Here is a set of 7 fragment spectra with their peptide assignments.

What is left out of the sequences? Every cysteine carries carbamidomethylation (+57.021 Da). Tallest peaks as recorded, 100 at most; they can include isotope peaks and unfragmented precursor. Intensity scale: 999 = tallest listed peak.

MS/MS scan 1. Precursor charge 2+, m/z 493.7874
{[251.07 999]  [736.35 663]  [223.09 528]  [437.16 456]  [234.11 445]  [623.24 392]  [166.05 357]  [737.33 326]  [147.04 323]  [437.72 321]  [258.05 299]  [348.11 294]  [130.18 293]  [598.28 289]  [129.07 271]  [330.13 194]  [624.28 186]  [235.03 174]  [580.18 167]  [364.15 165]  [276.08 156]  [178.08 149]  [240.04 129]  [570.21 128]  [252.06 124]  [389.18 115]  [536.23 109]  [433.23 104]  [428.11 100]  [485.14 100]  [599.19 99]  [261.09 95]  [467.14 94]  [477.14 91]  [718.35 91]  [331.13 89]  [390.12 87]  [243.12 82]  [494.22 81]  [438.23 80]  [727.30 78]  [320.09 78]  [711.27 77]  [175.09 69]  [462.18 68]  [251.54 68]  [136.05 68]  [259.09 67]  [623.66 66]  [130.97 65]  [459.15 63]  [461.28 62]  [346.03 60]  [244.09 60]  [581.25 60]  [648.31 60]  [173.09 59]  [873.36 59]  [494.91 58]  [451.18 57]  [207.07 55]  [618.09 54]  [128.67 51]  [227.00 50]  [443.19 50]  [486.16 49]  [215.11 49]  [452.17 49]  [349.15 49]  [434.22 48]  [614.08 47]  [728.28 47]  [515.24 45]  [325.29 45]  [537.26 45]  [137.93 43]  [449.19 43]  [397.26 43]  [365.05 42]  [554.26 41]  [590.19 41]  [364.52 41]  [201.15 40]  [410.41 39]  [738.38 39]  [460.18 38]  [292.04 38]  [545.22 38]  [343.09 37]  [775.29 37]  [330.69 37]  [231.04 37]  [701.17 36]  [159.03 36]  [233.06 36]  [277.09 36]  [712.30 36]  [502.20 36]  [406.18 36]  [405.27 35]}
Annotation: 147.04 [y1 +K]; 276.08 [y2 +E]; 389.18 [y3 +L]; 536.23 [y4 +F]; 623.24 [y5 +S]; 736.35 [y6 +I]; 873.36 [y7 +H]; 437.16 [y7++]; 251.07 [b2 +LH]; 364.15 [b3 +I]; 451.18 [b4 +S]; 598.28 [b5 +F]; 711.27 [b6 +L]; 129.07 [y1-H2O]; 258.05 [y2-H2O]; 718.35 [y6-H2O]; 233.06 [b2-H2O]; 433.23 [b4-H2O]; 580.18 [b5-H2O]; 223.09 [a2]; 537.26 [y4 iso1]; 581.25 [b5-H2O iso1]; 599.19 [b5 iso1]; 712.30 [b6 iso1]; 737.33 [y6 iso1]
Candidate: LHISFLEK (near certain, 99%)

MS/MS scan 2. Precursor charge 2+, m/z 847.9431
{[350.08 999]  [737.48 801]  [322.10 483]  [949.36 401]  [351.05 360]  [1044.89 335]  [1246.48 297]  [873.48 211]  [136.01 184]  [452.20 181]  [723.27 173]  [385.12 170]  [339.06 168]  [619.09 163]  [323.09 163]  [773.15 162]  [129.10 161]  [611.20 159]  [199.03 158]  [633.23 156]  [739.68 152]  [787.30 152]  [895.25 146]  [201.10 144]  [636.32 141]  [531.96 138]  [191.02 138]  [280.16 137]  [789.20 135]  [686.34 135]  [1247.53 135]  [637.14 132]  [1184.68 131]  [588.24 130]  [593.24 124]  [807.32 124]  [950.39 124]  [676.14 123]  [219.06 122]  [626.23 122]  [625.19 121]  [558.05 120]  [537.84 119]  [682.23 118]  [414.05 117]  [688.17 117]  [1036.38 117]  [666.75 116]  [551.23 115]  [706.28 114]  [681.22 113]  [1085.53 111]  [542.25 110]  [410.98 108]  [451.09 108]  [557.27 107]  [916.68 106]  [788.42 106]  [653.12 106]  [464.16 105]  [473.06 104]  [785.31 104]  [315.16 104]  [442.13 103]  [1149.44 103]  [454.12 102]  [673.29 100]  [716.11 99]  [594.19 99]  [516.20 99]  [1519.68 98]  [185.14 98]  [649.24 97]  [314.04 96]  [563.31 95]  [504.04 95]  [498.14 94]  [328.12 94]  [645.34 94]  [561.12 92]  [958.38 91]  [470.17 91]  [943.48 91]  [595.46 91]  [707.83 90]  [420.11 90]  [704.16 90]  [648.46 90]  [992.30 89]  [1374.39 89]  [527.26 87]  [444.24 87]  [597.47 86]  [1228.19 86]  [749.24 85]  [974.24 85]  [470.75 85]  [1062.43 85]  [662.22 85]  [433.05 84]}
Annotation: 452.20 [y4]; 636.32 [y6 +AL]; 723.27 [y7 +S]; 949.36 [y9 +PE]; 1062.43 [y10 +I]; 531.96 [y10++]; 1149.44 [y11 +S]; 1246.48 [y12 +P]; 673.29 [y13++ +V]; 350.08 [b2 +YW]; 633.23 [b5 +VPS]; 706.28 [y7-NH3]; 322.10 [a2]; 950.39 [y9 iso1]; 1247.53 [y12 iso1]
Candidate: YWVPSIPESALFGTK (near certain, 99%)

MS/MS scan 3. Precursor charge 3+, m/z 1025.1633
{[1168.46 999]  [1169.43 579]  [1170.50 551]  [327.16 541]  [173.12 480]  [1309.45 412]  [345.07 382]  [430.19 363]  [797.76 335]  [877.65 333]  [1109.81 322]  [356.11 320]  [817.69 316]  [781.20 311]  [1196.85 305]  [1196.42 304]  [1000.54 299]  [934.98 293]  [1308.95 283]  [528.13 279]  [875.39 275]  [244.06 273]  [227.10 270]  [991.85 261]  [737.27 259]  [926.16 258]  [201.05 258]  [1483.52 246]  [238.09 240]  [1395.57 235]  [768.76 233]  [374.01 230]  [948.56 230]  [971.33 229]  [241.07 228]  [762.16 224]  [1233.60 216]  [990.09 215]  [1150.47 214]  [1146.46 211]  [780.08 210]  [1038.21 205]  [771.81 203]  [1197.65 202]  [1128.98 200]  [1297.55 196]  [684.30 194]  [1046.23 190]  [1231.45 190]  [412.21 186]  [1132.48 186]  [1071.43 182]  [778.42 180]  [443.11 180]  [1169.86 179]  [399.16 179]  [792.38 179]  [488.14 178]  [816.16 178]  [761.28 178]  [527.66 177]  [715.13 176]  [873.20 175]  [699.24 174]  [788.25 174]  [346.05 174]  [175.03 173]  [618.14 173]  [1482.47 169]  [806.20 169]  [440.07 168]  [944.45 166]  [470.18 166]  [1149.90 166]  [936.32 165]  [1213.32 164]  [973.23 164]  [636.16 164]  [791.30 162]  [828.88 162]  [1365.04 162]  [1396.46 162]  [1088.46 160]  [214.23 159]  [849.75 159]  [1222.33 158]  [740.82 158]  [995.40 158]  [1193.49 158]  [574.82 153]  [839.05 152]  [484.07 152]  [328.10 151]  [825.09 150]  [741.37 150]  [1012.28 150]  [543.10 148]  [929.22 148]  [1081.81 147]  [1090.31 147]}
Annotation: 175.03 [y1 +R]; 1071.43 [y9]; 1168.46 [y10 +P]; 1395.57 [y13 +GGL]; 1000.54 [y19++]; 797.76 [y22+++ +FNE]; 1308.95 [y24++ +PE]; 1365.04 [y25++ +L]; 201.05 [b2 +SI]; 345.07 [b4 +SG]; 684.30 [b7 +LPE]; 1109.81 [b22++]; 327.16 [b4-H2O]; 173.12 [a2]; 1169.43 [y10 iso1]; 1396.46 [y13 iso1]
Candidate: SISGLPEFNESTSIESGGLPQSIQEHSSR (very likely, 90%)

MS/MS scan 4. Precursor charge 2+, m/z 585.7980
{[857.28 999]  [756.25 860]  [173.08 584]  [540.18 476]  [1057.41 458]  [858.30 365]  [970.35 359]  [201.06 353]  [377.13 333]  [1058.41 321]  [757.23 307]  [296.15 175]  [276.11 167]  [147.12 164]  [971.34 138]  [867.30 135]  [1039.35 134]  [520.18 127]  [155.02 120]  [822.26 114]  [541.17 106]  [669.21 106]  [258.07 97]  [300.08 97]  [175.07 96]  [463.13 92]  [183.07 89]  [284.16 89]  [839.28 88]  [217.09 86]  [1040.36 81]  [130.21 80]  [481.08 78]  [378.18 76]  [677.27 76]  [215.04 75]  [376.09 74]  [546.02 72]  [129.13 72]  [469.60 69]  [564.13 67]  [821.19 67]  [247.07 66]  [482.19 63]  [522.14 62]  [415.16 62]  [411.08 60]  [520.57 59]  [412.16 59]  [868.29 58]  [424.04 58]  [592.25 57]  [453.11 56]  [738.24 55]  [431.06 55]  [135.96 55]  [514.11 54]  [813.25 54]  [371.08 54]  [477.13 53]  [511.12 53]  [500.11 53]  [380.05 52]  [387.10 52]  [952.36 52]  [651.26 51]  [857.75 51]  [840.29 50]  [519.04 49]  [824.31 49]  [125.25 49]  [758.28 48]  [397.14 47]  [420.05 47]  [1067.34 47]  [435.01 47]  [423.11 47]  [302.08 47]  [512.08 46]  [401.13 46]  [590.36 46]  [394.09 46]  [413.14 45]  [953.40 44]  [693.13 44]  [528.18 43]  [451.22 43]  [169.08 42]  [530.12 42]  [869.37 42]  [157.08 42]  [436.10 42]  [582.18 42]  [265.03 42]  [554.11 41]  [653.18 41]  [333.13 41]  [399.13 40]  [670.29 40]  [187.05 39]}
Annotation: 147.12 [y1 +K]; 276.11 [y2 +E]; 377.13 [y3 +T]; 540.18 [y4 +Y]; 669.21 [y5 +E]; 756.25 [y6 +S]; 857.28 [y7 +T]; 970.35 [y8 +L]; 1057.41 [y9 +S]; 201.06 [b2 +LS]; 415.16 [b4 +LT]; 258.07 [y2-H2O]; 522.14 [y4-H2O]; 651.26 [y5-H2O]; 738.24 [y6-H2O]; 839.28 [y7-H2O]; 952.36 [y8-H2O]; 1039.35 [y9-H2O]; 520.18 [y9-H2O++]; 183.07 [b2-H2O]; 296.15 [b3-H2O]; 397.14 [b4-H2O]; 173.08 [a2]; 387.10 [a4]; 135.96 [Y immonium]; 378.18 [y3 iso1]; 541.17 [y4 iso1]; 670.29 [y5 iso1]; 757.23 [y6 iso1]; 971.34 [y8 iso1]; 1058.41 [y9 iso1]
Candidate: LSLTSEYTEK (near certain, 99%)

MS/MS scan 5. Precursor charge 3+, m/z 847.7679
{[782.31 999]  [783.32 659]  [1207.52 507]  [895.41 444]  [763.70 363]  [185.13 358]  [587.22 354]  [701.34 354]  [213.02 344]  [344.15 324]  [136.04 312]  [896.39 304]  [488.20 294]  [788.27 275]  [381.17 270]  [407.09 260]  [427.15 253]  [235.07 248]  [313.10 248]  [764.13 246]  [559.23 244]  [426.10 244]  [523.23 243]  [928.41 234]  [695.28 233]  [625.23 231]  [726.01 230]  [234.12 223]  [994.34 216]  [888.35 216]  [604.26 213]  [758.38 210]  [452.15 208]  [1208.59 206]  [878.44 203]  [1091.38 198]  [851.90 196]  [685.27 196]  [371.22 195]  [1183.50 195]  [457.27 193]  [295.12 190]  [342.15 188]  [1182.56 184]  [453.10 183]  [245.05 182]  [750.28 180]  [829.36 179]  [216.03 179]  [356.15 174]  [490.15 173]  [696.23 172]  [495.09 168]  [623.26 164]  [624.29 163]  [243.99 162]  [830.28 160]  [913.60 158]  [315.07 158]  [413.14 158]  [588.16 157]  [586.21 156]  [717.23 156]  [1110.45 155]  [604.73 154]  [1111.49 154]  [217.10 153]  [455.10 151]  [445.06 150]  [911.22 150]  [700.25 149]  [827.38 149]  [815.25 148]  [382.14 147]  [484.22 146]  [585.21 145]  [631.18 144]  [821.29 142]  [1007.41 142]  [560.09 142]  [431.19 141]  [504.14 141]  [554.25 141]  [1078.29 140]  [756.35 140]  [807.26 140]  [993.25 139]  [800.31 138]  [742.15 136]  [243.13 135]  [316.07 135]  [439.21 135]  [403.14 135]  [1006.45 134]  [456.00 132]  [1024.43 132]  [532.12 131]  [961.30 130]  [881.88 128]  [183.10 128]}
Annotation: 234.12 [y2 +SK]; 381.17 [y3 +F]; 452.15 [y4 +A]; 523.23 [y5 +A]; 624.29 [y6 +T]; 695.28 [y7 +A]; 782.31 [y8 +S]; 895.41 [y9 +L]; 1110.45 [y11 +SQ]; 1207.52 [y12 +P]; 604.26 [y12++]; 726.01 [y15++ +AGD]; 807.26 [y16++ +Y]; 213.02 [b2 +LV]; 342.15 [b3 +E]; 439.21 [b4 +P]; 586.21 [b5 +F]; 685.27 [b6 +V]; 829.36 [b8 +SG]; 928.41 [b9 +V]; 216.03 [y2-H2O]; 1006.45 [y10-NH3]; 185.13 [a2]; 136.04 [Y immonium]; 783.32 [y8 iso1]; 896.39 [y9 iso1]; 1208.59 [y12 iso1]
Candidate: LVEPFVSGVYAGDPSQLSATAAFSK (near certain, 99%)

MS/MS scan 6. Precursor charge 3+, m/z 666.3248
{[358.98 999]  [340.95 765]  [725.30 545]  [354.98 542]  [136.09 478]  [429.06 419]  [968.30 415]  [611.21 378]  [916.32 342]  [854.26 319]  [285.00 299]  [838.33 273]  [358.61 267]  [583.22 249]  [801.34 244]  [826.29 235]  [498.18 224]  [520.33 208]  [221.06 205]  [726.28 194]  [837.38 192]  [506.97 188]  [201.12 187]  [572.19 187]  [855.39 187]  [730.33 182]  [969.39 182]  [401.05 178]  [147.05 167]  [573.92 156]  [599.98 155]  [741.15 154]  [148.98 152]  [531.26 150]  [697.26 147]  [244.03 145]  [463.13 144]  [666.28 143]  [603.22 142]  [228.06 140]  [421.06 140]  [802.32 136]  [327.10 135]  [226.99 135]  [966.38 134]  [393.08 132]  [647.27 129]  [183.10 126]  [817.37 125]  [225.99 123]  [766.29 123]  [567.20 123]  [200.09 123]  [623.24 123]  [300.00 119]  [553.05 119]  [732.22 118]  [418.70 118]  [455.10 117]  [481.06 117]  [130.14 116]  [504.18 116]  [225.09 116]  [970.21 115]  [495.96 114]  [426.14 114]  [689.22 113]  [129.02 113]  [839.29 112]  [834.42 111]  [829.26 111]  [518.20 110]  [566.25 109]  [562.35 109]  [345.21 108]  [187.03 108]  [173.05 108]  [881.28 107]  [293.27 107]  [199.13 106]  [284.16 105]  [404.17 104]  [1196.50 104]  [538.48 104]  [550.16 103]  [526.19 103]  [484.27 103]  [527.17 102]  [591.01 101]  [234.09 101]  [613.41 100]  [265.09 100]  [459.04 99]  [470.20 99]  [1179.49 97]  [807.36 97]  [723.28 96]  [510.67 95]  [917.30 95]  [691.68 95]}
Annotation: 147.05 [y1 +K]; 572.19 [y4 +YYV]; 730.33 [y6 +GT]; 801.34 [y7 +A]; 916.32 [y8 +D]; 199.13 [b3++ +[-17.0265]-QRE]; 498.18 [b4 +T]; 611.21 [b5 +I]; 725.30 [b6 +N]; 854.26 [b7 +E]; 968.30 [b8 +N]; 1196.50 [b10 +LD]; 129.02 [y1-H2O]; 228.06 [y2-H2O]; 481.06 [b4-NH3]; 583.22 [a5]; 697.26 [a6]; 826.29 [a7]; 136.09 [Y immonium]; 726.28 [b6 iso1]; 802.32 [y7 iso1]; 855.39 [b7 iso1]; 917.30 [y8 iso1]; 969.39 [b8 iso1]
Candidate: [-17.0265]-QRETINENLDAGTYYVK (near certain, 99%)

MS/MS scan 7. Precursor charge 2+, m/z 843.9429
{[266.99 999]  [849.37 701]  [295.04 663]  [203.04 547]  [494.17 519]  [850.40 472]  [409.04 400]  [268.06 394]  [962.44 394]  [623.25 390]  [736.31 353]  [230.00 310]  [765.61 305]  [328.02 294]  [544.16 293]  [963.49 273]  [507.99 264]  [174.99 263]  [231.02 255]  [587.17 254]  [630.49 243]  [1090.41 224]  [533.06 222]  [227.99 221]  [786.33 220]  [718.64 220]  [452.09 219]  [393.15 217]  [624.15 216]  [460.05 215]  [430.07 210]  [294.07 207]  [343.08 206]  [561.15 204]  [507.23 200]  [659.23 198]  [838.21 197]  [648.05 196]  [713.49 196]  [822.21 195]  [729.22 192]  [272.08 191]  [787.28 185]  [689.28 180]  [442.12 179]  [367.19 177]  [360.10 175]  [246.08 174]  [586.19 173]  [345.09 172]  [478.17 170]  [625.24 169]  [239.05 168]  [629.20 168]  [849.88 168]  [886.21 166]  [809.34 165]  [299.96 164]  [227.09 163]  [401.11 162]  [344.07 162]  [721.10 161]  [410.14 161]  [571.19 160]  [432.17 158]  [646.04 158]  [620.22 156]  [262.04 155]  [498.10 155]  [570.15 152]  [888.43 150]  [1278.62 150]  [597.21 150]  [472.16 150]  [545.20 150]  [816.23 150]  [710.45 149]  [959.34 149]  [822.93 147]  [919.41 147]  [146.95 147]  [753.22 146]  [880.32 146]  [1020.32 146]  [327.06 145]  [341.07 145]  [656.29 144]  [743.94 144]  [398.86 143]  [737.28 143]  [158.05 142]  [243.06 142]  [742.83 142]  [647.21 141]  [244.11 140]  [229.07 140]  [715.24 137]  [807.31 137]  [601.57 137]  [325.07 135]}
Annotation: 146.95 [y1 +K]; 246.08 [y2 +V]; 393.15 [y3 +F]; 494.17 [y4 +T]; 623.25 [y5 +E]; 736.31 [y6 +I]; 849.37 [y7 +L]; 962.44 [y8 +I]; 1090.41 [y9 +Q]; 1278.62 [y11 +ST]; 295.04 [b2 +M[+15.9949]F]; 409.04 [b3 +N]; 597.21 [b5 +ST]; 838.21 [b7 +QI]; 478.17 [b4-H2O]; 266.99 [a2]; 737.28 [y6 iso1]; 963.49 [y8 iso1]
Candidate: M[+15.9949]FNSTQILIETFVK (near certain, 99%)

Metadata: This one is from Trichodesmium erythraeum IMS101. Conditions of this sample: strain: IMS101. The sample was digested using trypsin. For these measurements the instrument was Orbitrap Fusion. Expect fragment mass errors of up to 0.5 m/z.